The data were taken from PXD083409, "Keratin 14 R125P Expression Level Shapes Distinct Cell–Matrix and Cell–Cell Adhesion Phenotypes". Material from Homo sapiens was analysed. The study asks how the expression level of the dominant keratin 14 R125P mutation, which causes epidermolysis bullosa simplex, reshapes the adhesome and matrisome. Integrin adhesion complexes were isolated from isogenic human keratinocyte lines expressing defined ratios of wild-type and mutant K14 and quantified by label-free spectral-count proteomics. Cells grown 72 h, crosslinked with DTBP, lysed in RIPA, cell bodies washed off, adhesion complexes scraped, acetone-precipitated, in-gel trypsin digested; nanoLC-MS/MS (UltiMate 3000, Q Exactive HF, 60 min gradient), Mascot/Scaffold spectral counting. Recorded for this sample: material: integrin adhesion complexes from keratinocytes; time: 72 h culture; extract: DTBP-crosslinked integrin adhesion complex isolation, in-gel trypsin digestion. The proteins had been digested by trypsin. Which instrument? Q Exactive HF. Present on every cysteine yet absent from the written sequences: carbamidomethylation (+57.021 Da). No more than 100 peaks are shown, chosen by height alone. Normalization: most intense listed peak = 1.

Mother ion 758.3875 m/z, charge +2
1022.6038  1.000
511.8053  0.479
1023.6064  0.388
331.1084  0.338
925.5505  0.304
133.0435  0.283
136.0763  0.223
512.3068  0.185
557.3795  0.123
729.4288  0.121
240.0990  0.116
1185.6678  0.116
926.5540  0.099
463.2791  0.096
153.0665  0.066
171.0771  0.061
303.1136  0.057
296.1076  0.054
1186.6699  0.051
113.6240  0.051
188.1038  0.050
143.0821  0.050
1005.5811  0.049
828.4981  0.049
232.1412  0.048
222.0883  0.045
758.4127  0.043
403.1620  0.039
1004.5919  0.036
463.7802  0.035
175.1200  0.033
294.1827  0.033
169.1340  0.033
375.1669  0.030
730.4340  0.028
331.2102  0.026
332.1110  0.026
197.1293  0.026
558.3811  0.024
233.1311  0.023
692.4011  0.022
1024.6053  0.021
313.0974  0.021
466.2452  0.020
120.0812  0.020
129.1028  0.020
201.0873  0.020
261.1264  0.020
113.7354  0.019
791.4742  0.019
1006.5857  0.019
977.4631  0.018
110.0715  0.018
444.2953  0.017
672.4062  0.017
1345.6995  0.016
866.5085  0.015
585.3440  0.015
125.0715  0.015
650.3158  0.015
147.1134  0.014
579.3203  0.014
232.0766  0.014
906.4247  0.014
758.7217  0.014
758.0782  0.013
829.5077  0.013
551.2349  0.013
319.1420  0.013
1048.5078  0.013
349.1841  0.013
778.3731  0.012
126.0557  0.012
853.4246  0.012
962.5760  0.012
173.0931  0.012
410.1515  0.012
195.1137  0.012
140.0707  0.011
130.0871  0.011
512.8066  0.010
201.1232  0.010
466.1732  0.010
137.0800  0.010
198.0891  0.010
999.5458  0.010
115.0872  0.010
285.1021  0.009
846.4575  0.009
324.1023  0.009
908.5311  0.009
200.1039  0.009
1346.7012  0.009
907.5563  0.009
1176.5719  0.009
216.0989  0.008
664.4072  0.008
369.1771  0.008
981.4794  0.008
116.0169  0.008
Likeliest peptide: (+42.01)-GACYPPVGDLLVGR
Certainty: likely
Observed mass: 1514.760 Da
Peaks accounted for:
133.04 immonium C(cam)
136.08 immonium Y
137.08 immonium Y isotope
143.08 a(2)
153.07 b(2)-H2O
169.13 int PV-CO
171.08 b(2)
175.12 y(1)
195.11 int PP
197.13 int PV
232.08 int AC
232.14 y(2)
233.13 int YP-CO
261.13 int YP
294.18 int PPV
296.11 int CY-CO
303.11 a(3)
313.10 b(3)-H2O
324.10 int CY
331.11 b(3)
331.21 y(3)
332.11 b(3) isotope
369.18 int PVGD
444.30 y(4)
463.28 y(9)^2
463.78 y(9)^2 isotope
511.81 y(10)^2
512.31 y(10)^2 isotope
512.81 y(10)^2 2nd isotope
557.38 y(5)
558.38 y(5) isotope
579.32 int PPVGDL
672.41 y(6)
729.43 y(7)
730.43 y(7) isotope
828.50 y(8)
829.51 y(8) isotope
908.53 y(9)-NH3
925.55 y(9)
926.55 y(9) isotope
1004.59 y(10)-H2O
1005.58 y(10)-NH3
1006.59 y(10)-NH3 isotope
1022.60 y(10)
1023.61 y(10) isotope
1024.61 y(10) 2nd isotope
1185.67 y(11)
1186.67 y(11) isotope
1345.70 y(12)
1346.70 y(12) isotope